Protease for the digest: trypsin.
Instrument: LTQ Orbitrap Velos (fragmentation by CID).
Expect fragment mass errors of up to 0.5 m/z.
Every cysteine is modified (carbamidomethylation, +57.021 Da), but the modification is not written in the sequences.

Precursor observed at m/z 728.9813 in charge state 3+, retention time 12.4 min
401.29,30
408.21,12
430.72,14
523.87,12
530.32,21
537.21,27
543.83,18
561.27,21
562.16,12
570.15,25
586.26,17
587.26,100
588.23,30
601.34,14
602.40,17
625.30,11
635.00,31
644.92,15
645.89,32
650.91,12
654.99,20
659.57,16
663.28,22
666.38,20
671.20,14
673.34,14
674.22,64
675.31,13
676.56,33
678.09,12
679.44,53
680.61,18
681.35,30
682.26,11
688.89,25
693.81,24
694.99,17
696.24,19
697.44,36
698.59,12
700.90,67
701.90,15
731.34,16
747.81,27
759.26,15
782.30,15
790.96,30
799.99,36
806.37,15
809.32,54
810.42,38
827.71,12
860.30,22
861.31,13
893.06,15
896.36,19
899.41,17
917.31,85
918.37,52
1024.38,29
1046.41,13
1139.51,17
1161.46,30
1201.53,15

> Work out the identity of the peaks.
401.29 [y(3) +SER(+10)]; 530.32 [y(4) +E]; 587.26 [y(5) +G]; 674.22 [y(6) +S]; 731.34 [y(7) +G]; 860.30 [y(8) +E]; 430.72 [y(8)^2]; 917.31 [y(9) +G]; 1046.41 [y(10) +E]; 523.87 [y(10)^2]; 1161.46 [y(11) +D]; 688.89 [y(13)^2 +SQ]; 408.21 [b(4)]; 537.21 [b(5) +E]; 681.35 [b(7) +GS]; 809.32 [b(8) +Q]; 896.36 [b(9) +S]; 1024.38 [b(10) +Q]; 1139.51 [b(11) +D]; 635.00 [b(12)^2 +E]; 799.99 [b(16)^2]; 893.06 [b(18)^2 +GE]; 561.27 [b(11)-18^2]; 790.96 [b(16)-18^2]; 570.15 [b(11)^2 or y(5)-17]; 663.28 [b(7)-18 or b(13)^2]; 588.23 [y(5) 13C]; 675.31 [y(6) 13C]; 682.26 [b(7) 13C]; 861.31 [y(8) 13C]; 918.37 [y(9) 13C]

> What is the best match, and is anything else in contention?
  K(+8)GDVEGSQSQDEGEGSGESER(+10), 99%

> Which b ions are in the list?
b4, b5, b7, b8, b9, b10, b11, b12, b16 and b18.

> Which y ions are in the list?
y3, y4, y5, y6, y7, y8, y9, y10, y11 and y13.

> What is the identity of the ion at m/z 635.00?
m/z 635.00 is identified as b(12)^2, representing the first 12 residues (KGDVEGSQSQDE), charge 2+.